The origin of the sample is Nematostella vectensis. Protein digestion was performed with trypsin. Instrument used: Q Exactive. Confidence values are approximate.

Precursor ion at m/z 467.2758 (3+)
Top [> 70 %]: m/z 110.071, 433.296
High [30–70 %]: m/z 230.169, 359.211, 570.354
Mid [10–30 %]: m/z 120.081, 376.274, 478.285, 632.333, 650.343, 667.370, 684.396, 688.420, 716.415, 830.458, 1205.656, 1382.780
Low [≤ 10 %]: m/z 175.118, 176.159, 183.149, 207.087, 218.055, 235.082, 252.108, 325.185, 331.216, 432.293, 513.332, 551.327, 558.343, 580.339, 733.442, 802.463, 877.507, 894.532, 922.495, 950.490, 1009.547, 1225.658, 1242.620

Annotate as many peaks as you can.
m/z 110.071: imm(H)
m/z 433.296: y_2+
m/z 570.354: y_3+
m/z 359.211: b_1+
m/z 230.169: whole tag
m/z 376.274: y_1+
m/z 716.415: b_4+
m/z 830.458: b_5+
m/z 684.396: y_4+
m/z 667.370: y_4-NH3+
m/z 478.285: a_2+
m/z 688.420: a_4+
m/z 120.081: imm(F)
m/z 877.507: y_6-NH3+
m/z 331.216: a_1+
m/z 802.463: a_5+
m/z 325.185: int PIN
m/z 252.108: int NH
m/z 950.490: b_6-NH3+
m/z 894.532: y_6+

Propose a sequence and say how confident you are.
(+229.16)-EFPINHGK(+229.16)
Confidence: confident

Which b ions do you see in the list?
b1, b4 and b5.

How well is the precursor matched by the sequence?
Compared with the calculated m/z (467.2748), the error amounts to +2.2 ppm.

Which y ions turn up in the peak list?
y1, y2, y3, y4 and y6.